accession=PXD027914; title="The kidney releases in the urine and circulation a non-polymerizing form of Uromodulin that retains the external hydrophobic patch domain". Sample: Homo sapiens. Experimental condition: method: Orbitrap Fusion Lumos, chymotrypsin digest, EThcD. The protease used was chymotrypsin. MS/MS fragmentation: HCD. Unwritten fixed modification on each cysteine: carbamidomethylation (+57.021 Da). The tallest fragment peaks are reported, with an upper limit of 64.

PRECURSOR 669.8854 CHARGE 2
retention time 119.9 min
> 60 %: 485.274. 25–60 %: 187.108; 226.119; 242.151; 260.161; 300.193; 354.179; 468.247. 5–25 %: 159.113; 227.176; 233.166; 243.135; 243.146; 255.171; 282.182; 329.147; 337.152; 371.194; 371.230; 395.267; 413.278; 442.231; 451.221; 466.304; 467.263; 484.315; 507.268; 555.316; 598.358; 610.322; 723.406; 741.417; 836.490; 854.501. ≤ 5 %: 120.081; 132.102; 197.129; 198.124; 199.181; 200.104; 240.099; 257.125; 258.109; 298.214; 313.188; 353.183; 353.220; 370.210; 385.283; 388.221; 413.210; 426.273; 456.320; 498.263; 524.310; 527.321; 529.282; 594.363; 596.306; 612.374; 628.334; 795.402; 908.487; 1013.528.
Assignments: 132.102 -> y1 | 260.161 -> y2 | 388.221 -> y3 | 485.274 -> y4 | 598.358 -> y5 | 187.108 -> b2 | 300.193 -> b3 | 413.278 -> b4 | 484.315 -> b5 | 612.374 -> b6 | 741.417 -> b7 | 854.501 -> b8 | 242.151 -> y2-18 | 243.135 -> y2-17 | 370.210 -> y3-18 | 371.194 -> y3-17 | 467.263 -> y4-18 | 468.247 -> y4-17 | 908.487 -> y8-18 | 282.182 -> b3-18 | 395.267 -> b4-18 | 466.304 -> b5-18 | 594.363 -> b6-18 | 723.406 -> b7-18 | 836.490 -> b8-18 | 159.113 -> a2 | 385.283 -> a4 | 456.320 -> a5 | 198.124 -> internal PQ-28 | 199.181 -> internal LL-28 | 200.104 -> internal AQ | 226.119 -> internal PQ | 227.176 -> internal LL | 240.099 -> internal QE-18 | 257.125 -> internal QQ | 258.109 -> internal QE | 298.214 -> internal LLA | 313.188 -> internal LAQ | 329.147 -> internal AQE | 354.179 -> internal PQQ | 426.273 -> internal LLAQ | 442.231 -> internal LAQE
Peptide call: SVLLAQELPQQL (prob. 0.99)
Modifications: none
Elemental formula: C60H103N15O19
Intensity explained: 85%
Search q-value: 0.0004
Protein match: Complement C1r subcomponent-like protein (C1RL, Q9NZP8)
Location: 41-52
Peptide ends: one end was not made by the enzyme